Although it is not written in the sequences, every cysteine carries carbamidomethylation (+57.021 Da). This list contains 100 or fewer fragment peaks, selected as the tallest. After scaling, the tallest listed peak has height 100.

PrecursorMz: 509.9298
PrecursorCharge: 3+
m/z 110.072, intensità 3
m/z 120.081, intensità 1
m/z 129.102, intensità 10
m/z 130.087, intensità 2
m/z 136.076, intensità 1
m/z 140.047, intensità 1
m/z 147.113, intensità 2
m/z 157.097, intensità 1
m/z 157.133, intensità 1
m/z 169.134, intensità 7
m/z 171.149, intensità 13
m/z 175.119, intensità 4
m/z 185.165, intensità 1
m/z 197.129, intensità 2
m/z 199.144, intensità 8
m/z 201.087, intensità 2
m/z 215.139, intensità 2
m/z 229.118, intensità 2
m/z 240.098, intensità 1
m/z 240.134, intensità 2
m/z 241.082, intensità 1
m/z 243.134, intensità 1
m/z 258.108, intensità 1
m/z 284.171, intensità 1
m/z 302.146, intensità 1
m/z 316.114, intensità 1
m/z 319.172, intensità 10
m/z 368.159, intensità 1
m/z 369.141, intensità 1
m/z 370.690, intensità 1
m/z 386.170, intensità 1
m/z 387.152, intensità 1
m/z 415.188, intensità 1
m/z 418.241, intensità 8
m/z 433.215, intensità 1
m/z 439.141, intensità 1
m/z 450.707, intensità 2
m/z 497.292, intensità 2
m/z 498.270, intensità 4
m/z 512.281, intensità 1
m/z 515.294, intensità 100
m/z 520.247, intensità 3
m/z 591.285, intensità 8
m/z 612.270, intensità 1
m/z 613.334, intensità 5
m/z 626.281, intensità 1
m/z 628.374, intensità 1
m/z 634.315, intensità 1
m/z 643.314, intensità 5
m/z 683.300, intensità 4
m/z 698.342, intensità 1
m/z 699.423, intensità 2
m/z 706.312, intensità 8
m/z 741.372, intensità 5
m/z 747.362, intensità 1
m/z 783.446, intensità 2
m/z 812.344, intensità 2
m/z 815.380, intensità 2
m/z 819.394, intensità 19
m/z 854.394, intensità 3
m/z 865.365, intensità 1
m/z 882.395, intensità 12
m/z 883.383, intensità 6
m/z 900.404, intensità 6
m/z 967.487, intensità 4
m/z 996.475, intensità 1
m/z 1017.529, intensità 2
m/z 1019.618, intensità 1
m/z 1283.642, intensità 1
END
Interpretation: QEQKDAEAIPVGSR (99%)
PTMs: none
Backbone bonds with an ion: 8 of 13
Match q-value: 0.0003
Protein's organism: Nematostella vectensis
Measured neutral mass: 1526.768 Da
Order taken from the database: Q1-E2, K4-E7, G12-S13
Matched peaks:
| m/z | ion |
|---|---|
| 129.102 | internal-VG-28 |
| 157.097 | internal-VG |
| 169.134 | internal-PV-28 |
| 175.119 | y1 |
| 197.129 | internal-PV |
| 201.087 | internal-AE |
| 240.098 | b2-18 |
| 241.082 | b2-17 |
| 258.108 | b2 |
| 302.146 | y3-17 |
| 316.114 | internal-DAE |
| 319.172 | y3 |
| 368.159 | b3-18 |
| 369.141 | b3-17 |
| 386.170 | b3 |
| 387.152 | internal-DAEA |
| 415.188 | b7(2+) |
| 418.241 | y4 |
| 450.707 | b8(2+) |
| 498.270 | y5-17 |
| 515.294 | y5 |
| 628.374 | y6 |
| 683.300 | b6-17 |
| 812.344 | b7-17 |
| 882.395 | b8-18 |
| 883.383 | b8-17 |
| 900.404 | b8 |

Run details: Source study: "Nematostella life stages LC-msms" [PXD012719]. Source species: Nematostella vectensis. Digested with trypsin. For these measurements the instrument was Q Exactive. Processing: isotope clusters collapsed and converted to charge 1; other peaks left as measured.